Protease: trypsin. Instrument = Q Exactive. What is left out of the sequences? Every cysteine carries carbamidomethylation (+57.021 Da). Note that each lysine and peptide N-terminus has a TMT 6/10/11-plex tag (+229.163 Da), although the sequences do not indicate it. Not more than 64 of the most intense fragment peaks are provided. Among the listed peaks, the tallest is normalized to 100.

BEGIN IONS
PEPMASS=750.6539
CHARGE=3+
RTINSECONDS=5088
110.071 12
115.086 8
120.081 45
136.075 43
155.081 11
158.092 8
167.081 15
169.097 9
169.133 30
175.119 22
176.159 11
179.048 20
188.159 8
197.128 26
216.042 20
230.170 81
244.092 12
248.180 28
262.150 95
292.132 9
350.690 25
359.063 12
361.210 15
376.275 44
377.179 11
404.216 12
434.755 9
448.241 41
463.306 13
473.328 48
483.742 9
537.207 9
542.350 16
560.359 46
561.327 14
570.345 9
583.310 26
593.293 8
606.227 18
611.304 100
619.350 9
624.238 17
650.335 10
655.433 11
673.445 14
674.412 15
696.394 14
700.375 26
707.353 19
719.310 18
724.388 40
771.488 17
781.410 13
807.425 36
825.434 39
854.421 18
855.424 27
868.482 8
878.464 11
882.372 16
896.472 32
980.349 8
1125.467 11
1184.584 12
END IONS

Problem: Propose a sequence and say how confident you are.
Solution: MSYLTAMGADYLS[Phospho]CDSR, confident, 99%

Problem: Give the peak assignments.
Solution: 175.119: y(1) | 262.150: y(2) | 377.179: y(3) | 537.207: y(4) | 980.349: y(7) | 361.210: b(1) | 448.241: b(2) | 611.304: b(3) | 724.388: b(4) | 825.434: b(5) | 896.472: b(6) | 158.092: y(1)-NH3 | 606.227: y(5)-H3PO4 | 719.310: y(6)-H3PO4 | 882.372: y(7)-H3PO4 | 1125.467: y(10)-H3PO4 | 593.293: b(3)-H2O | 807.425: b(5)-H2O | 878.464: b(6)-H2O | 583.310: a(3) | 696.394: a(4) | 868.482: a(6) | 244.092: internal GAD | 136.075: imm. Y | 230.170: cleaved tag

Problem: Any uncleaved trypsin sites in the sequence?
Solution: Count: 0.

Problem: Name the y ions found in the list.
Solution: y1, y2, y3, y4 and y7.

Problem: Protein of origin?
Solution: Tight junction protein 2 (TJP2, Q9UDY2), residues 901 to 917.